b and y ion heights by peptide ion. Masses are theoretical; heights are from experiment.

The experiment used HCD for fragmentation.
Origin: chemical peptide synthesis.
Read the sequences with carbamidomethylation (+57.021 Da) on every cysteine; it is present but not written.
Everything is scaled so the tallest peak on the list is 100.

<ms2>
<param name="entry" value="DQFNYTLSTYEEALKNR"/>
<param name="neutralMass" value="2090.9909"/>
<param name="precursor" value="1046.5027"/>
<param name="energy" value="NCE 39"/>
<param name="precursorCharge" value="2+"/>
<mass_to_charge>175.119 244.093 289.162 391.161 417.257 505.204 530.341 601.378 668.267 730.421 859.463 1022.527 1123.574 1210.606 1323.690 1424.738 1587.801 1701.844</mass_to_charge>
<y>22 100 17 13 15 6 13 35 9 20 14 19 23 56 29 33 8 5</y>
<ion>"y1" "b2" "y2" "b3" "y3" "b4" "y4" "y5" "b5" "y6" "y7" "y8" "y9" "y10" "y11" "y12" "y13" "y14"</ion>
</ms2>

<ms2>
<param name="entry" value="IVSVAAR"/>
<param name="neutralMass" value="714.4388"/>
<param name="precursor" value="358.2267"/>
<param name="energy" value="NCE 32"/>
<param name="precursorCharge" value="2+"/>
<mass_to_charge>175.119 213.160 246.156 317.193 416.262 503.294 602.362</mass_to_charge>
<y>16 7 1 8 7 100 23</y>
<ion>"y1" "b2" "y2" "y3" "y4" "y5" "y6"</ion>
</ms2>

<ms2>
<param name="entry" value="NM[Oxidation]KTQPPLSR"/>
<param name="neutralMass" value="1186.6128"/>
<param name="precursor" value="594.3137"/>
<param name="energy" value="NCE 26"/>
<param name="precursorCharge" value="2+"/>
<mass_to_charge>175.119 262.086 262.151 390.181 463.775 472.288 491.228 537.292 569.341 619.287 697.399 798.447 926.542</mass_to_charge>
<y>4 37 3 13 28 5 10 18 100 34 29 60 32</y>
<ion>"y1" "b2" "y2" "b3" "y8++" "y4" "b4" "y9++" "y5" "b5" "y6" "y7" "y8"</ion>
</ms2>

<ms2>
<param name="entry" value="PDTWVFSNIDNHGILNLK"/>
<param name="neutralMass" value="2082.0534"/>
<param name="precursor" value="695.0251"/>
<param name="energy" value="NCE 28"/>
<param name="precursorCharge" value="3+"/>
<mass_to_charge>147.113 213.087 260.197 314.135 374.240 397.748 454.769 487.324 500.214 512.283 568.825 599.282 600.408 625.846 657.429 669.362 742.896 746.351 792.431 794.488 885.470 908.531 912.439 935.994 947.426 993.508 1023.558 1136.642 1175.537 1250.685 1337.717 1484.786</mass_to_charge>
<y>9 46 6 43 7 5 9 9 19 4 3 16 3 9 14 33 100 5 66 5 29 8 4 33 1 22 12 3 1 2 6 3</y>
<ion>"y1" "b2" "y2" "b3" "y3" "y7++" "y8++" "y4" "b4" "y9++" "y10++" "b5" "y5" "y11++" "y6" "y12++" "y13++" "b6" "y14++" "y7" "y15++" "y8" "b16++" "y16++" "b8" "y17++" "y9" "y10" "b10" "y11" "y12" "y13"</ion>
</ms2>

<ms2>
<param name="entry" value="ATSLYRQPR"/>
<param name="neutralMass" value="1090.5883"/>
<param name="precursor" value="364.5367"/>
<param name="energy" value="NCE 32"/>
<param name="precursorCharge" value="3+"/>
<mass_to_charge>173.092 175.119 272.172 278.669 360.201 400.230 416.743 460.259 510.783</mass_to_charge>
<y>12 27 17 4 19 11 19 100 44</y>
<ion>"b2" "y1" "y2" "y4++" "y5++" "y3" "y6++" "y7++" "y8++"</ion>
</ms2>

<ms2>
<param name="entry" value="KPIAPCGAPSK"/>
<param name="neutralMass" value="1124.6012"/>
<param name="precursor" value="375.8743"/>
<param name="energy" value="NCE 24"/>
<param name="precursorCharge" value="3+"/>
<mass_to_charge>147.113 166.102 201.621 226.155 234.145 254.168 331.198 334.183 339.239 358.673 362.694 394.192 398.213 402.235 410.276 459.256 499.260 507.329 619.287 667.360 716.340 724.381 795.418</mass_to_charge>
<y>6 6 2 6 8 5 82 4 18 62 6 8 5 10 100 97 2 27 26 4 11 24 3</y>
<ion>"y1" "y3++" "y4++" "b2" "y2" "b5++" "y3" "b6++" "b3" "y7++" "b7++" "y8++" "b8++" "y4" "b4" "y5" "y10++" "b5" "y6" "b6" "y7" "b7" "b8"</ion>
</ms2>